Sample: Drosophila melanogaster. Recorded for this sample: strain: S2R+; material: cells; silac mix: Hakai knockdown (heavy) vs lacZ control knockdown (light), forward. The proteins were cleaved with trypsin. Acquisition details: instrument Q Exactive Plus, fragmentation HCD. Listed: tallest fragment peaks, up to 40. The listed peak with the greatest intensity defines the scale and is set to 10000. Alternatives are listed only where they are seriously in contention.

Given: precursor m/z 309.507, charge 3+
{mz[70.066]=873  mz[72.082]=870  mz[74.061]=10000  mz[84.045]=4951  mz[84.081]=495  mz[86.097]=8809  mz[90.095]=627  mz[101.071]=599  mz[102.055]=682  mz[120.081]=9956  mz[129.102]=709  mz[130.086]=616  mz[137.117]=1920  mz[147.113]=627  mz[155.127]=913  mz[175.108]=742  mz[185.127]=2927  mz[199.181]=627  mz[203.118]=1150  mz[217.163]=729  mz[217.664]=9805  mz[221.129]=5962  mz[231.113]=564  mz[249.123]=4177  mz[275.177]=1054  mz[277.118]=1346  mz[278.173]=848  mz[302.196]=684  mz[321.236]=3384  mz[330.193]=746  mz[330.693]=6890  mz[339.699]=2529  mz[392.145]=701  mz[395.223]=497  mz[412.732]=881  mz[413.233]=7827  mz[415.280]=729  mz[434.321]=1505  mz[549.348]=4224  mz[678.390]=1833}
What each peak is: 185.13 = y1+ +R[Label:13C(6)15N(4)]; 321.24 = y2+ +K[Label:13C(6)15N(2)]; 434.32 = y3+ +L; 217.66 = y3++; 549.35 = y4+ +D; 275.18 = y4++; 678.39 = y5+ +E; 339.70 = y5++; 413.23 = y6++ +F; 249.12 = b2+ +TF; 330.69 = y5-H2O++; 231.11 = b2-H2O+; 74.06 = a1+; 221.13 = a2+; 277.12 = int(FE); 392.15 = int(FED); 84.05 = imm. E-H2O; 86.10 = imm. L/I; 102.06 = imm. E; 120.08 = imm. F
Proposed peptide: TFEDLK[Label:13C(6)15N(2)]R[Label:13C(6)15N(4)] [99%]
Molecular formula: C28[13C]12H65N5[15N]6O13
Theoretical neutral mass: 925.4988 Da
Intensity explained: 85%
Bonds covered: 6 of 6
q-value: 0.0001
Source protein: Splicing factor 3A subunit 3 (noi, O46106)
Protein's organism: Drosophila melanogaster
Measured neutral mass: 925.499 Da
Residues the ladder does not order: none